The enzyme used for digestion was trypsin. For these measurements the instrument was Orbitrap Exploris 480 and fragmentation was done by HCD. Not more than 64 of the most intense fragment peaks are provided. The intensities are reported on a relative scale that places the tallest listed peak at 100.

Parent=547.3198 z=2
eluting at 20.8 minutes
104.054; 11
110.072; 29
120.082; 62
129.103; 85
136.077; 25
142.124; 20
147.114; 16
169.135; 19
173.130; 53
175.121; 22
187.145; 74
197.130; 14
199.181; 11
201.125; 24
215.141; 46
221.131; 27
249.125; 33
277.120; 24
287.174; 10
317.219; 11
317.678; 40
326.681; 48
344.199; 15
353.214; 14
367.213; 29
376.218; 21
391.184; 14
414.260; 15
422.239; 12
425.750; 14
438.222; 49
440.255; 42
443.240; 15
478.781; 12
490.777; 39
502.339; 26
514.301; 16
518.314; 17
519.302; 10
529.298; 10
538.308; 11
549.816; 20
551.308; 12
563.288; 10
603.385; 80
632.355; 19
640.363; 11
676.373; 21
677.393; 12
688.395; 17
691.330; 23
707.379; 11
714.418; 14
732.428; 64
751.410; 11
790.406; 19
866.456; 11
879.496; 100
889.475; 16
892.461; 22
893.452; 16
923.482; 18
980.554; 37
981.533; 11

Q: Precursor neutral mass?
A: In daltons, 1092.625, from (m/z − 1.00728) × 2.

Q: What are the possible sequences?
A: LTFETGKIGK
Assignment confidence: 99%
Other possibilities: none found

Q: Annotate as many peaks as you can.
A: 120.082: imm. F | 129.103: y1-H2O | 147.114: y1 | 187.145: a2 | 197.130: b2-H2O | 215.141: b2 | 287.174: internal TGK | 317.219: y3 | 344.199: b3-H2O | 440.255: y8++ | 490.777: y9++ | 502.339: y5 | 538.308: precursor-H2O++ | 603.385: y6 | 714.418: y7-H2O | 732.428: y7 | 879.496: y8 | 980.554: y9

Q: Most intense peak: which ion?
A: It is y8 at m/z 879.496: the last 8 residues (FETGKIGK), charge 1+.